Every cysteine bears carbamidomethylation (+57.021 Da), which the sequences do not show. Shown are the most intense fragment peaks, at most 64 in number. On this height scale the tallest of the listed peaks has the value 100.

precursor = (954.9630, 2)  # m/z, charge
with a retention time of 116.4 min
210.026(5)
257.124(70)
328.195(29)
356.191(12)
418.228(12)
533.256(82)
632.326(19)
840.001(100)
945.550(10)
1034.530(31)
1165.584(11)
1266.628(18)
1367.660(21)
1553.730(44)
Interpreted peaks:
| m/z | ion |
|---|---|
| 418.228 | y4 |
| 533.256 | y5 |
| 632.326 | y6 |
| 1034.530 | y10 |
| 1165.584 | y11 |
| 1266.628 | y12 |
| 1367.660 | y13 |
| 1553.730 | y15 |
| 257.124 | b3 |
| 356.191 | b4 |
| 328.195 | a4 |
Peptide call: AANVGETTMSTTLVN[+0.9840]GDVK, 0.98
Modified residues: deamidation on N15 | Molecular formula: C78H133N21O32S | Mass error: -1.7 ppm | Matched intensity: 75% | Bonds covered: 9 of 18 | Protein: UDP-3-O-acyl-N-acetylglucosamine deacetylase (lpxC, Q88N71) | Location: 54-72 | Precursor neutral mass: 1907.911 Da | Order not fixed by the main ion series: A1-N3, G5-E6, S10-L13, G16-K19

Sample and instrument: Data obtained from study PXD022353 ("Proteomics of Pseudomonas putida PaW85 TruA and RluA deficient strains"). Taxonomy: Pseudomonas putida KT2440. The sample: strain: PaW85 (KT2440 isogenic); material: whole cells; genotype: wild type; medium: M9 glucose + casamino acids; time: mid-log phase. The sample was digested using trypsin. Spectra from LTQ Orbitrap XL.